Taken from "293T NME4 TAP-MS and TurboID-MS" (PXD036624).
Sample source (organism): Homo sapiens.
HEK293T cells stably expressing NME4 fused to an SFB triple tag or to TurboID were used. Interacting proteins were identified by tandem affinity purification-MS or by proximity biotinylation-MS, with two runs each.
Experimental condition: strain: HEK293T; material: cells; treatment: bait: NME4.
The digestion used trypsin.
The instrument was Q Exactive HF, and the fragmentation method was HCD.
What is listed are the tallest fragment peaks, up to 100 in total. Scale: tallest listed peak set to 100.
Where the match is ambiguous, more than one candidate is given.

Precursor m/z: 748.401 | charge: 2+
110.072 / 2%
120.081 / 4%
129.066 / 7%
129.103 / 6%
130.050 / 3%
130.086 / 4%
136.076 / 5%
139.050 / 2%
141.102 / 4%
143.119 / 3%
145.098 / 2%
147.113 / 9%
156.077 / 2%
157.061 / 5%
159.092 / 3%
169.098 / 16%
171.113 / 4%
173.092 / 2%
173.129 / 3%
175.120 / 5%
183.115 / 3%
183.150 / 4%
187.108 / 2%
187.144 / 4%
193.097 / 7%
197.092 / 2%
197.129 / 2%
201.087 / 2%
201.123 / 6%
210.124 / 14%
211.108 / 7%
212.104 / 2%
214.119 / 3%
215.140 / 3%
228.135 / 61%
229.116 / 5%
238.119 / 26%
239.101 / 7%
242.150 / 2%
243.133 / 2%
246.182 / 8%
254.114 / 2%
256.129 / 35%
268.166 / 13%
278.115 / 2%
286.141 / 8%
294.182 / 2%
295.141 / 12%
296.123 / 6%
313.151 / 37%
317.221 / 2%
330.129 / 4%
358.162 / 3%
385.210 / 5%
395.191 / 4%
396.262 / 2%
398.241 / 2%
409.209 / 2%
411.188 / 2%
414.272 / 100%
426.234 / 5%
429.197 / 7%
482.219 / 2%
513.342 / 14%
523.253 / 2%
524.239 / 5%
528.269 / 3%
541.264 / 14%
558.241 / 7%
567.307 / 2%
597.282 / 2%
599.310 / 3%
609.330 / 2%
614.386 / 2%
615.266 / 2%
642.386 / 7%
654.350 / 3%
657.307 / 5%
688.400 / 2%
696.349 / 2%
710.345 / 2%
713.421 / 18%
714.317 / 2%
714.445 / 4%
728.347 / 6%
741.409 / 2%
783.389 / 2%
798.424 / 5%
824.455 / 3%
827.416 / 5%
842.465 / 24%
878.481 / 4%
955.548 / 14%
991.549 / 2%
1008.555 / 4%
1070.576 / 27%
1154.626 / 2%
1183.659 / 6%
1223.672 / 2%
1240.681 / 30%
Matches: {"[+42.0106]-NVGLDIEAEVPAVK": 0.45}
Annotated peaks:
129.066: a1
129.103: y1-H2O
130.086: y1-NH3
141.102: PA-CO internal
143.119: GL-CO internal
147.113: y1
157.061: b1
169.098: PA internal
171.113: GL internal
173.092: EA-CO internal
197.129: VP internal
201.087: EA internal
215.140: IE-CO internal
228.135: a2
238.119: b2-H2O
239.101: b2-NH3
243.133: IE internal
246.182: y2
256.129: b2
268.166: VPA internal
286.141: GLD internal
295.141: b3-H2O
296.123: b3-NH3
313.151: b3
317.221: y3
330.129: EAE internal
358.162: DIE internal
385.210: VGLD internal
396.262: y4-H2O
398.241: a4
409.209: b4-NH3
414.272: y4
426.234: b4
429.197: DIEA internal
513.342: y5
523.253: b5-H2O
524.239: b5-NH3
541.264: b5
642.386: y6
654.350: b6
713.421: y7
783.389: b7
824.455: y8-H2O
842.465: y8
955.548: y9
1070.576: y10
1183.659: y11
1240.681: y12